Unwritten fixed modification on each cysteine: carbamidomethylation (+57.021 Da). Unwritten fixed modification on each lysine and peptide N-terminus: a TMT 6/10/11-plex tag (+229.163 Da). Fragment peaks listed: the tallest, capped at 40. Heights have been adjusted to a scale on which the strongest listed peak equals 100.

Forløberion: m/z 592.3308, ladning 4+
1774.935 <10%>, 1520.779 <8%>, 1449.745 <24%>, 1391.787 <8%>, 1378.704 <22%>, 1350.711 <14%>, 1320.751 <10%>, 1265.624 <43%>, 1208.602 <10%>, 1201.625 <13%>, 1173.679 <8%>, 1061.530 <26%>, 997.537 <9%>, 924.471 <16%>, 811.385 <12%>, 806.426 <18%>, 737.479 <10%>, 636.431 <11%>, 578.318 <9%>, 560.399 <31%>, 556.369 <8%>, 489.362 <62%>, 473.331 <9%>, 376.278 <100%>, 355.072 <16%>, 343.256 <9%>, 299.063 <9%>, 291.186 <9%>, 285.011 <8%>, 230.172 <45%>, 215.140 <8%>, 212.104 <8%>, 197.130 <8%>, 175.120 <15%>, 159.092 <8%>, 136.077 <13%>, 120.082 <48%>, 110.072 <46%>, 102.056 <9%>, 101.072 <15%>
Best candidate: AM[Oxidation]DTFIHFGIAAGTQALK
Match probability: 0.99
Alternatives: none
Molecular formula: C102[13C]8H174N24[15N]2O29S | Theoretical neutral mass: 2365.2870 Da | Precursor mass error: +3.0 ppm | Intensity explained: 71% | Cleavages seen: 11 of 17 | Precursor neutral mass: 2365.294 Da | Stretches of unproven order: A1-F5, G13-Q15
Peak labels:
ion	m/z
y1	376.278
y2	489.362
immonium F	120.082
immonium H	110.072
tag ion	230.172
b9	1265.624
y3	560.399
b7	1061.530
b11	1449.745
b10	1378.704
b6	924.471
immonium Q	101.072
a10	1350.711
b9-CH4SO	1201.625
b5	811.385
b8	1208.602
b7-CH4SO	997.537
b12	1520.779

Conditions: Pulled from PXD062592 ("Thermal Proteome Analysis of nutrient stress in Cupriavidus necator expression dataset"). In terms of species, the sample is from Cupriavidus necator H16. The sample: strain: H16; material: cells. The digest was prepared with trypsin. Mass spectrometer: Q Exactive. The peak lists were processed by MaxQuant, which moves fragments of known charge to their 1+ m/z.